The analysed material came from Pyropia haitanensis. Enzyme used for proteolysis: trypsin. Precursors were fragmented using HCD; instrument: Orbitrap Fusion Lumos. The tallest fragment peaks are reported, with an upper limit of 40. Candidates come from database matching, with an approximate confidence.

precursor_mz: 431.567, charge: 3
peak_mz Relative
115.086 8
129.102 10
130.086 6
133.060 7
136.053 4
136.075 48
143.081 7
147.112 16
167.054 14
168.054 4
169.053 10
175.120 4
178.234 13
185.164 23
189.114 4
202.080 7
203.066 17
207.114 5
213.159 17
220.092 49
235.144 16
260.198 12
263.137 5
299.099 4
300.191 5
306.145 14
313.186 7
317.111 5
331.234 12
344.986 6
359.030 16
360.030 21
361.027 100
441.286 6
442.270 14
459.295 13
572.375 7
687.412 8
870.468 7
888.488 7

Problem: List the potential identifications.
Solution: AAYVGGSDLQALK
Chance of being right: 99%

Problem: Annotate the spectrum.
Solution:
115.086,a2
129.102,y1-H2O
130.086,y1-NH3
136.075,imm Y
143.081,b2
147.112,y1
202.080,internal-GGS
260.198,y2
306.145,b3
313.186,internal-LQA
317.111,internal-GGSD
331.234,y3
441.286,y4-H2O
442.270,y4-NH3
459.295,y4
572.375,y5
687.412,y6
870.468,y9-H2O
888.488,y9

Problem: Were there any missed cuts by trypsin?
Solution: No missed sites.